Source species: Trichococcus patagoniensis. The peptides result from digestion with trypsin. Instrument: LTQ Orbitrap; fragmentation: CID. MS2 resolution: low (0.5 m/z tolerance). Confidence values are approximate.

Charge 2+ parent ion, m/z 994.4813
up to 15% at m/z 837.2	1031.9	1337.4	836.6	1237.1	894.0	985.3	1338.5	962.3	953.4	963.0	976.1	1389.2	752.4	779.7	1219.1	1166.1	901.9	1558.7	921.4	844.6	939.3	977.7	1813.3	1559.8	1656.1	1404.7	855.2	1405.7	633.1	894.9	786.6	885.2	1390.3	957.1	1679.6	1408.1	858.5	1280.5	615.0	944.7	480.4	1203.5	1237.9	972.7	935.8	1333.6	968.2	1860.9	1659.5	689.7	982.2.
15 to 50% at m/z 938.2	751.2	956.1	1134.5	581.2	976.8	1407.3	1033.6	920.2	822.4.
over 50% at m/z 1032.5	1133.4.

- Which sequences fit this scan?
  SIDTSM[Oxidation]GFTPLAGITM[Oxidation]GTR - 99%

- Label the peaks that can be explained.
  1032.5,y10
1133.4,y11
938.2,b9-H2O
751.2,y7
956.1,b9
1134.5,y11 isotope
581.2,y5
1407.3,b14
1033.6,y10 isotope
822.4,y8
837.2,b8-H2O
1337.4,y13
836.6,y16^2
894.0,y17^2
985.3,p-H2O^2
1338.5,y13 isotope
939.3,b9-H2O isotope
855.2,b8
633.1,b6-H2O
885.2,y17-H2O^2
957.1,b9 isotope
1408.1,b14 isotope
1280.5,y12

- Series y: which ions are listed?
  y5, y7, y8, y10, y11, y12, y13, y16 and y17.

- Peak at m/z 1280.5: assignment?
  Peak at m/z 1280.5, assigned y12: the last 12 residues (FTPLAGITMGTR), charge 1+.